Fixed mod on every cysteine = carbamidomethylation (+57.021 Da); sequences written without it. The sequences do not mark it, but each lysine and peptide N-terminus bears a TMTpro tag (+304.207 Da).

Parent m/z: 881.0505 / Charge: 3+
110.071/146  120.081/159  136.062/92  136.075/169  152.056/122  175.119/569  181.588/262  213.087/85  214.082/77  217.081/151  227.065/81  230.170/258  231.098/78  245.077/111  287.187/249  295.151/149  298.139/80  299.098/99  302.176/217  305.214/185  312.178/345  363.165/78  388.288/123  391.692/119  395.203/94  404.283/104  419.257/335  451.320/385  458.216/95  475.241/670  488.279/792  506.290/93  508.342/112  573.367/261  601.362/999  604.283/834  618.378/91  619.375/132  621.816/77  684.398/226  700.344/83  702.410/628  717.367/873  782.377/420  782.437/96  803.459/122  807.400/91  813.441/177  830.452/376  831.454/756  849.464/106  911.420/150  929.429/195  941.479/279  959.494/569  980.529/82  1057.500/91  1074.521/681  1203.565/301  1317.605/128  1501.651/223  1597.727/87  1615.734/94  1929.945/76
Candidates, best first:
  NSIT[+79.9663]EIS[+79.9663]DNEDELLEYHR (confidence 0.50)
  NS[+79.9663]ITEIS[+79.9663]DNEDELLEYHR (confidence 0.50)
Localization is not certain.
Protein match: Pleckstrin homology-like domain family B member 1 (Phldb1, Q6PDH0)
Protein's organism: Mus musculus
Fragment ions, taking the likeliest candidate: y1 = 175.119 | y2 = 312.178 | y3 = 475.241 | y4 = 604.283 | y5 = 717.367 | y6 = 830.452 | y7 = 959.494 | y8 = 1074.521 | y9 = 1203.565 | y10 = 1317.605 | b1 = 419.257 | b2 = 506.290 | b3 = 619.375 | b5 = 929.429 | y2-17 = 295.151 | y3-17 = 458.216 | y5-17 = 700.344 | y7-18 = 941.479 | y8-17 = 1057.500 | y12-98 = 1501.651 | b2-18 = 488.279 | b3-18 = 601.362 | b4-98 = 702.410 | b4-18 = 782.377 | b5-98 = 831.454 | b5-18 = 911.420 | internal ED-28 = 217.081 | internal ED-18 = 227.065 | internal ED = 245.077 | H immonium = 110.071 | Y immonium = 136.075 | tag ion = 305.214

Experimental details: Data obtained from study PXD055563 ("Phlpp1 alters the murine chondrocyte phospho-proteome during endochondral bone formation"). Species: Mus musculus. Experimental condition: material: chondrocytes; extract: phosphopeptide enriched (Fe-NTA); fraction: 10. Digestion enzyme: trypsin. The instrument was Orbitrap Fusion Lumos.